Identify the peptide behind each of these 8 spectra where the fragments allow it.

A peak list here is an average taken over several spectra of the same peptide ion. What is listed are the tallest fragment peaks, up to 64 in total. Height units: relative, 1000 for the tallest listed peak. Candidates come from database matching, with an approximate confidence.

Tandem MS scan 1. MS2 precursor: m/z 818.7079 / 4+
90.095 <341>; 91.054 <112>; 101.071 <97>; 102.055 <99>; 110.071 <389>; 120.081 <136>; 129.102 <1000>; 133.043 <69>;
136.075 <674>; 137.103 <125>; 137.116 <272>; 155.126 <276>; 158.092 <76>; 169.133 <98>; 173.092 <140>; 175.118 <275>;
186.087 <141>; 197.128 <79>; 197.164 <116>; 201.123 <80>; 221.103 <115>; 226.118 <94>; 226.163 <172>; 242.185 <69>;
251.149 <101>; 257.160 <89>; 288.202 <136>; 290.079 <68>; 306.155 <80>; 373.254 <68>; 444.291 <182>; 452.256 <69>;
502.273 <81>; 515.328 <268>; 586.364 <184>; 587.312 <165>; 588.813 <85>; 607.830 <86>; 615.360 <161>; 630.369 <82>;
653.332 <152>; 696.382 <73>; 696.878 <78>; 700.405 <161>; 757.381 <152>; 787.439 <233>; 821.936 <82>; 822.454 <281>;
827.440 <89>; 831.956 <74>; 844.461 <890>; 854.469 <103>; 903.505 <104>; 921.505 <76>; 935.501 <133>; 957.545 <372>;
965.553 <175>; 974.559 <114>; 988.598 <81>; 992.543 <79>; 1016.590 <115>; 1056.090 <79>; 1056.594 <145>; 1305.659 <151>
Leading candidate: KIPAHM[Carbamyl]IIIASHRPDITTYLLGSNAAAVVR [90%]
What each peak is: [(175.118, "y1"), (373.254, "y3"), (444.291, "y4"), (515.328, "y5"), (586.364, "y6"), (700.405, "y7"), (787.439, "y8"), (844.461, "y9"), (957.545, "y10"), (242.185, "b2"), (158.092, "y1-NH3"), (257.160, "y2-NH3"), (827.440, "y9-NH3"), (197.128, "b4-NH3++"), (306.155, "PAH internal"), (110.071, "Imm-H"), (136.075, "Imm-Y")]

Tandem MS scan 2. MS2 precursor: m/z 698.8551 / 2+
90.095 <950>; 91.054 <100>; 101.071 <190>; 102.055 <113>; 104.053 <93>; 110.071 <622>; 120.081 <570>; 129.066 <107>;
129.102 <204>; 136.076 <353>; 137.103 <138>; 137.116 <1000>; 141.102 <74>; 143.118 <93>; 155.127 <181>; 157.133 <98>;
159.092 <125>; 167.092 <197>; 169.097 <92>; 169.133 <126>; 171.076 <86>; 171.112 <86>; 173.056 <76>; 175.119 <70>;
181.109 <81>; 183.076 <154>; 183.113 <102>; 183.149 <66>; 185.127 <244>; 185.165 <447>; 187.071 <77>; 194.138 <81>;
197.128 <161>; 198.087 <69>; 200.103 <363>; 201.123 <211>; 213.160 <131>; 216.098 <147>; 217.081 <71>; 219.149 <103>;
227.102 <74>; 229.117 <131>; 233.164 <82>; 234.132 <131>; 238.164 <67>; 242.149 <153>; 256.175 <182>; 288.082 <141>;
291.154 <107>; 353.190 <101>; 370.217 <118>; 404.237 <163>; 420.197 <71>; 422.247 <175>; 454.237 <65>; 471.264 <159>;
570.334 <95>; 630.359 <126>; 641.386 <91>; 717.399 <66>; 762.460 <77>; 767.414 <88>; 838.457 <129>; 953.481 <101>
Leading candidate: AQMLDAHANFLR[Label:13C(6)15N(4)] [99%]
What each peak is: [(185.127, "y1"), (630.359, "y5"), (767.414, "y6"), (838.457, "y7"), (953.481, "y8"), (200.103, "b2"), (183.076, "b2-NH3"), (101.071, "Imm-Q"), (104.053, "Imm-M"), (110.071, "Imm-H"), (120.081, "Imm-F")]

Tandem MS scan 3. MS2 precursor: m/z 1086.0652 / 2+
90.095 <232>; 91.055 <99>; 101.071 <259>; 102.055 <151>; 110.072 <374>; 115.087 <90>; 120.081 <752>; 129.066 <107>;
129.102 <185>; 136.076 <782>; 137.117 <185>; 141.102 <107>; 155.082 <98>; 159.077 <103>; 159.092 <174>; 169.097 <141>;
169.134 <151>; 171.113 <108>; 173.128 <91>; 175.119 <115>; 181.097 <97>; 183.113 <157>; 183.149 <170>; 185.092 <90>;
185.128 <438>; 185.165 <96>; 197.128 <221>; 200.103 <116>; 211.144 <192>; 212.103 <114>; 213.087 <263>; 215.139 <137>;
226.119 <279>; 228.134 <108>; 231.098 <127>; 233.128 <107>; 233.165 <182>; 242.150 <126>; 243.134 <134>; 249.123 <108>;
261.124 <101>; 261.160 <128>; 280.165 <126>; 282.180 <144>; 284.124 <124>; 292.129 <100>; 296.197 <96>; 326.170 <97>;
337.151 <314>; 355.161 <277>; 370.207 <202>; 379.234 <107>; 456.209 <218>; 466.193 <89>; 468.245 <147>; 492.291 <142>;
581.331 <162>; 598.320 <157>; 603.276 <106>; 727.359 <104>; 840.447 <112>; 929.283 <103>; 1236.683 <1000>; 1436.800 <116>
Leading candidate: IFTEDGVSIPVTVIEVEANR[Ammonia-loss] [60%] or something else [40%]
What each peak is: [(261.160, "b2"), (233.165, "a2"), (102.055, "Imm-E"), (120.081, "Imm-F")]

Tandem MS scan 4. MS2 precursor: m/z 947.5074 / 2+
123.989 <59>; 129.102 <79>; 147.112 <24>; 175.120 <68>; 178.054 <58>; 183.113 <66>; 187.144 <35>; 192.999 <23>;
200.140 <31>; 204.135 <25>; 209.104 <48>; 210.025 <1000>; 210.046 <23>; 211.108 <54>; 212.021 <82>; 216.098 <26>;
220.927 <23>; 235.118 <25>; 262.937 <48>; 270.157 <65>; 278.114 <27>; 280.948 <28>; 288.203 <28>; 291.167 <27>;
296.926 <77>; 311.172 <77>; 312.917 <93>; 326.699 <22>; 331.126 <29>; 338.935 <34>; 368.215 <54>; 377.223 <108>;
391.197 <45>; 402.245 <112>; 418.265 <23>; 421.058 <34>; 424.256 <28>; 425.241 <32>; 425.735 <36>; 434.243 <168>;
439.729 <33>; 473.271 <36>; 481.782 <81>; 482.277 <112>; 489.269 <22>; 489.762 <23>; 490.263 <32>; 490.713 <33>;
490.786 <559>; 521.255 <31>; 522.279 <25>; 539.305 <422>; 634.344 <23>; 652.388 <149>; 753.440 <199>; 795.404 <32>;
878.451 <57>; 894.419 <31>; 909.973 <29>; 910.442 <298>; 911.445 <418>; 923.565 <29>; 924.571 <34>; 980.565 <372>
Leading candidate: C[Carbamidomethyl]NEILGARLNTIHNLR [90%]
What each peak is: [(175.120, "y1"), (288.203, "y2"), (402.245, "y3"), (539.305, "y4"), (652.388, "y5"), (753.440, "y6"), (980.565, "y8"), (490.786, "y8++"), (522.279, "y4-NH3"), (481.782, "y8-H2O++"), (482.277, "y8-NH3++"), (795.404, "b14-NH3++")]

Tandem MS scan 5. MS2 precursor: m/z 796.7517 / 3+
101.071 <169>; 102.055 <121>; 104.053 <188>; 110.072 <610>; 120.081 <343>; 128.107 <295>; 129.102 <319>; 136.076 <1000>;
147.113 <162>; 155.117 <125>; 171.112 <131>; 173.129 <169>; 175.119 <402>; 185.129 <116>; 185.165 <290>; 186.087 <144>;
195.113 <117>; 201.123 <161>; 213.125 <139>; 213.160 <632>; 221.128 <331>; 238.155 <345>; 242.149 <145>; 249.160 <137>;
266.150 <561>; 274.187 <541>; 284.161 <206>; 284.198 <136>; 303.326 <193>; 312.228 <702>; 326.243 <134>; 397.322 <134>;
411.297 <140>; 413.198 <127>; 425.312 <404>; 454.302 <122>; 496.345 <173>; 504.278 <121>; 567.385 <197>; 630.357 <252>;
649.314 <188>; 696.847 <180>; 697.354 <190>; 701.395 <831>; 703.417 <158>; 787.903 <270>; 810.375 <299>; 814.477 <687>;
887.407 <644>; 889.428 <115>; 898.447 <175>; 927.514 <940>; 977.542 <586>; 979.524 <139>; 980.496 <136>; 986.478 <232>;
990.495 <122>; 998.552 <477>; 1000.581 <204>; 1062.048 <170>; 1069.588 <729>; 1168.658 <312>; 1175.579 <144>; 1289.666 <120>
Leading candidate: LQELK[Carbamyl]DELGDNLYIAQLDVR [85%] or something else [15%]
What each peak is: [(175.119, "y1"), (274.187, "y2"), (195.113, "y3++"), (630.357, "y5"), (701.395, "y6"), (814.477, "y7"), (977.542, "y8"), (242.149, "b2"), (697.354, "b12-H2O++"), (504.278, "NLYI internal"), (101.071, "Imm-Q"), (102.055, "Imm-E"), (136.076, "Imm-Y")]

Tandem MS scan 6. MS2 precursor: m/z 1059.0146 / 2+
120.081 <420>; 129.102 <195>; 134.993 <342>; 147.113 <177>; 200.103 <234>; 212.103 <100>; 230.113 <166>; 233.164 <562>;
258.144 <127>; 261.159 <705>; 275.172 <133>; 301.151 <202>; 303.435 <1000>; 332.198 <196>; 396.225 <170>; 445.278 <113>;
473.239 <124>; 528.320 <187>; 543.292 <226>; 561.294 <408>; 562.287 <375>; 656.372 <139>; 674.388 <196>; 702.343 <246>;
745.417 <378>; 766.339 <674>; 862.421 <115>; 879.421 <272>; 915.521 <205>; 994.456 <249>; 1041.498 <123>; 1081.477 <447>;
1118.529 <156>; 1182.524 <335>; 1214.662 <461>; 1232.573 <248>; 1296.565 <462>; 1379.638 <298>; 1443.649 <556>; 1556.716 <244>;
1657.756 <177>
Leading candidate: FLAQTLFNTSDIGM[Oxidation]SAEQK [99%]
What each peak is: [(147.113, "y1"), (275.172, "y2"), (562.287, "y5"), (766.339, "y7"), (879.421, "y8"), (994.456, "y9"), (1081.477, "y10"), (1182.524, "y11"), (1296.565, "y12"), (1443.649, "y13"), (1556.716, "y14"), (1657.756, "y15"), (261.159, "b2"), (332.198, "b3"), (561.294, "b5"), (674.388, "b6"), (129.102, "y1-H2O"), (258.144, "y2-NH3"), (702.343, "y7-CH4SO"), (862.421, "y8-NH3"), (1118.529, "y11-CH4SO"), (1232.573, "y12-CH4SO"), (1379.638, "y13-CH4SO"), (543.292, "b5-H2O"), (656.372, "b6-H2O"), (233.164, "a2"), (200.103, "AQ internal"), (212.103, "QT-H2O internal"), (230.113, "QT internal"), (301.151, "AQT internal"), (120.081, "Imm-F")]

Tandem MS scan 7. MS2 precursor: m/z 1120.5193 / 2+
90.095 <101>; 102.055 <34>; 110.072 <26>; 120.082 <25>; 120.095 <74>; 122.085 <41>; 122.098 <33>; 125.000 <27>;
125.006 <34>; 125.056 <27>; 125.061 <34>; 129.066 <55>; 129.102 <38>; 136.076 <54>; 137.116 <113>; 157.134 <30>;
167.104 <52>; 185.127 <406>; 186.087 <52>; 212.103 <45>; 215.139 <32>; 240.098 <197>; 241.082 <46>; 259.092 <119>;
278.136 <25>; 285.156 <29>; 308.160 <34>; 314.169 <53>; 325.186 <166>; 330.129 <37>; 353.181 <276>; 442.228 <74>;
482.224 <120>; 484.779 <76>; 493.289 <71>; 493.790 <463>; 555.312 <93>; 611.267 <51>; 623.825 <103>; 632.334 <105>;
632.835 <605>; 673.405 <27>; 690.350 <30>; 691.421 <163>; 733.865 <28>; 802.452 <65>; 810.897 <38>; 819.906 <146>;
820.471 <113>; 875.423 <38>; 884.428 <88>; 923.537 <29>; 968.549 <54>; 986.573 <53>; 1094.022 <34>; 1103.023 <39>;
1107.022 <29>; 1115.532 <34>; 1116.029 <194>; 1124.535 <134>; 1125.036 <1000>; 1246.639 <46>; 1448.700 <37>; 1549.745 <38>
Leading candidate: Q[Deamidated]QIEEATSDYDREKLQ[Deamidated]ER [50%] or something else [50%]
What each peak is: [(240.098, "b2-H2O"), (241.082, "b2-NH3"), (353.181, "b3-H2O"), (482.224, "b4-H2O"), (611.267, "b5-H2O"), (102.055, "a1"), (136.076, "Imm-Y")]

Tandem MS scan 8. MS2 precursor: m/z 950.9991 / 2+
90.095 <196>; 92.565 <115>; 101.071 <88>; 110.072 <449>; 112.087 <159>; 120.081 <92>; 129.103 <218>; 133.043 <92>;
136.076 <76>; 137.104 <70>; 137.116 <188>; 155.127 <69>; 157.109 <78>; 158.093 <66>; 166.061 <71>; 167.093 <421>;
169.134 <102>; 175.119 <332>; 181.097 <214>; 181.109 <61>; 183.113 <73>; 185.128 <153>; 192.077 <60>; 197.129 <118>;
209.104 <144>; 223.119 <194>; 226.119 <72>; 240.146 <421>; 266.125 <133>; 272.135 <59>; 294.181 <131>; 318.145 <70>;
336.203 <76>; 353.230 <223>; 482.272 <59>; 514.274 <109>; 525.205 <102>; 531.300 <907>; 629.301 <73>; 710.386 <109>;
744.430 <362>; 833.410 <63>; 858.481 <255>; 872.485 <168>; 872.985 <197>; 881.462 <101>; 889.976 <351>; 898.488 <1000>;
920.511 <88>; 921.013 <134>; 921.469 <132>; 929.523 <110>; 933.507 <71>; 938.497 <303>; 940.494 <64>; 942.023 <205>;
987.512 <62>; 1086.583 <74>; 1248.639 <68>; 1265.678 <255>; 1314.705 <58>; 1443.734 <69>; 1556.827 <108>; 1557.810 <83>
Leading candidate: RM[Carbamidomethyl]LEVEIDVLDKNNR [90%] or [Carbamidomethyl]-RMLEVEIDVLDKNNR [5%]
What each peak is under the best match: [(175.119, "y1"), (531.300, "y4"), (858.481, "y7"), (1086.583, "y9"), (1314.705, "y11"), (1443.734, "y12"), (1556.827, "y13"), (157.109, "y1-H2O"), (158.093, "y1-NH3"), (272.135, "y2-NH3"), (514.274, "y4-NH3"), (629.301, "y5-NH3"), (112.087, "Imm-R-NH3"), (1557.810, "y13 isotope")]

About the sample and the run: Sample source (organism): Escherichia coli. Tandem mass spectra were obtained by HCD.